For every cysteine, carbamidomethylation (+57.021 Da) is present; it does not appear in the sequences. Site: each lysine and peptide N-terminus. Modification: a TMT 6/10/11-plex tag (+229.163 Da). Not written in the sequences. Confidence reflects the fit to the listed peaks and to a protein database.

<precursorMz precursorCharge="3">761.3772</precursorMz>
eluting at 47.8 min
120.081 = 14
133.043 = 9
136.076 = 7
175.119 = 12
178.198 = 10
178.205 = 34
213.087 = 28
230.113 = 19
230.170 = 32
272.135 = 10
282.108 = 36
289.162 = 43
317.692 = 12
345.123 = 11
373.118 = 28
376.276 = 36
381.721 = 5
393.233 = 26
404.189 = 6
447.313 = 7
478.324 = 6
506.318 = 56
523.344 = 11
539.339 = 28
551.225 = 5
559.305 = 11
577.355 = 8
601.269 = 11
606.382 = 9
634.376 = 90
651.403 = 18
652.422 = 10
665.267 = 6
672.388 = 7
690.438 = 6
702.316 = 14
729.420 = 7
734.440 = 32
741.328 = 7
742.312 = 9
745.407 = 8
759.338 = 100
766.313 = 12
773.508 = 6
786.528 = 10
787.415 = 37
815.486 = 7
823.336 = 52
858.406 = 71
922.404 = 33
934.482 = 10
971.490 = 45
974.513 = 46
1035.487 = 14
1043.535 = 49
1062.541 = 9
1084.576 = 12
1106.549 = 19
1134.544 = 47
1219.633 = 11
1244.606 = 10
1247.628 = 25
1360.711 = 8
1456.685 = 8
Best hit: YLQQPDCLLVGTNM[Oxidation]DNR - 0.99
Modifications: oxidation on M14 | Error: +2.8 ppm | Matched intensity: 64% | Backbone bonds with an ion: 14 of 16
Assigned peaks:
* 175.119 = y1
* 289.162 = y2
* 404.189 = y3
* 551.225 = y4
* 665.267 = y5
* 766.313 = y6
* 823.336 = y7
* 922.404 = y8
* 1035.487 = y9
* 393.233 = b1
* 506.318 = b2
* 634.376 = b3
* 974.513 = b6
* 1134.544 = b7
* 1247.628 = b8
* 1360.711 = b9
* 272.135 = y2-NH3
* 601.269 = y5-CH4SO
* 702.316 = y6-CH4SO
* 759.338 = y7-CH4SO
* 858.406 = y8-CH4SO
* 971.490 = y9-CH4SO
* 1084.576 = y10-CH4SO
* 1244.606 = y11-CH4SO
* 1456.685 = y13-CH4SO
* 745.407 = b4-NH3
* 478.324 = a2
* 606.382 = a3
* 1106.549 = a7
* 1219.633 = a8
* 373.118 = internal PDC
* 133.043 = Imm-C(cam)
* 136.076 = Imm-Y
* 230.170 = intact tag

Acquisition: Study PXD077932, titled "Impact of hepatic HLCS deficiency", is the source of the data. Sample: Mus musculus. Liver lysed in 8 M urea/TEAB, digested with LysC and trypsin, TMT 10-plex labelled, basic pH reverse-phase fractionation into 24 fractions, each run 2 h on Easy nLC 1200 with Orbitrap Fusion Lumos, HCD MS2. The peptides come from proteins digested with trypsin. Precursors were fragmented using HCD; instrument: Orbitrap Fusion Lumos.